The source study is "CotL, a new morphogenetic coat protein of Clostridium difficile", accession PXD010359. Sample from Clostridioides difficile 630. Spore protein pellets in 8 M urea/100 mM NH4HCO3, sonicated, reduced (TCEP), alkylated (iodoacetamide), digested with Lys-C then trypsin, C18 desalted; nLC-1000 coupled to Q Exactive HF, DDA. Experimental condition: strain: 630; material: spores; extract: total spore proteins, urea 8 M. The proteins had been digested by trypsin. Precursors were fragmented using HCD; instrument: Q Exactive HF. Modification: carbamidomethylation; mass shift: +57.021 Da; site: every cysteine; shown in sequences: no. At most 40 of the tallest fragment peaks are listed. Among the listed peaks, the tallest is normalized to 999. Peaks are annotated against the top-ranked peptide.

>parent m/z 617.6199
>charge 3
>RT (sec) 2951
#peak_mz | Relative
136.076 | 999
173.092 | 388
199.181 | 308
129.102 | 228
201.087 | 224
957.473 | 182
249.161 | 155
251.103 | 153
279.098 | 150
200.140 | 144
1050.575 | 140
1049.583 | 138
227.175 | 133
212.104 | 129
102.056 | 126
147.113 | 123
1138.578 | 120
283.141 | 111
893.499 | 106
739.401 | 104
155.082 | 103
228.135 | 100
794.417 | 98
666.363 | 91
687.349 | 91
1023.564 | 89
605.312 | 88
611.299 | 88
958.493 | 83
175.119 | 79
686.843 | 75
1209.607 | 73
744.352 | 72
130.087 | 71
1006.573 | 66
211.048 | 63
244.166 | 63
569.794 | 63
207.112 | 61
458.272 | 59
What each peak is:
147.113 y1 +K
611.299 y5
739.401 y6 +K
1023.564 y9 +GNI
1138.578 y10 +N[Deamidated]
569.794 y10²⁺
1209.607 y11 +A
605.312 y11²⁺
686.843 y12²⁺ +Y
744.352 y13²⁺ +D
201.087 b2 +AE
129.102 y1-H2O
130.087 y1-NH3
173.092 a2
200.140 int. NI-CO
228.135 int. NI
251.103 int. YD-CO
279.098 int. YD
102.056 E immonium
136.076 Y immonium
687.349 y12²⁺ isotope
Likeliest peptide: AEYDYAN[Deamidated]GNIKTDFTK
Reliability: 0.95
Mods: deamidation on N7; Chemical formula: C82H119N19O30; Error: +0.5 ppm; Share of listed intensity explained: 62%; Bonds covered: 9 of 15; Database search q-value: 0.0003; Protein: endopeptidase La (CD630_05640, Q189A7); Organism: Clostridioides difficile; Order taken from the database: A1-E2, G8-I10, T12-T15